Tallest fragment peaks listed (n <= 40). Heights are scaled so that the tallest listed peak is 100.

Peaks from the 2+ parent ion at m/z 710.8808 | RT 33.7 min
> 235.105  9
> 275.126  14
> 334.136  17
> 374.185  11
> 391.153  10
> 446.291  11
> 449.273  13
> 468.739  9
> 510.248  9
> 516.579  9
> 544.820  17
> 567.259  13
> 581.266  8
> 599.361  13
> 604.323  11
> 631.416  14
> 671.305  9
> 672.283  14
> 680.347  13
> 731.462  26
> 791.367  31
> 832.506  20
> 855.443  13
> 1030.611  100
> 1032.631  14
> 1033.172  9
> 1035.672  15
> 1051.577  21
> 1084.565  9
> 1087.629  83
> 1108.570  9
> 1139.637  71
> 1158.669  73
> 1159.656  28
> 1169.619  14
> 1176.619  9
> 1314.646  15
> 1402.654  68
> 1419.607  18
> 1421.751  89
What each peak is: 235.105: a_2; 334.136: b_3; 391.153: b_4; 446.291: y_4; 672.283: b_7-H2O; 731.462: y_7; 791.367: b_8; 832.506: y_8; 1030.611: y_10; 1087.629: y_11; 1158.669: y_12; 1169.619: b_12-H2O
Hits:
1) DFAGPTTTLALVSK	very strong, 99%
Modified residues: none; Molecular formula: C64H105N15O21; Calculated monoisotopic mass: 1419.7609 Da; Bond coverage: 7 of 13; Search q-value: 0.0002; Measured neutral mass: 1419.747 Da

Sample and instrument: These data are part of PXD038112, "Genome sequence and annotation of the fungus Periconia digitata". The sample was prepared from Periconia digitata. Sample details: strain: Y3 (CNCM I-4278); material: mycelium. Peptides were produced with trypsin as the protease. The peptides were measured on timsTOF Pro.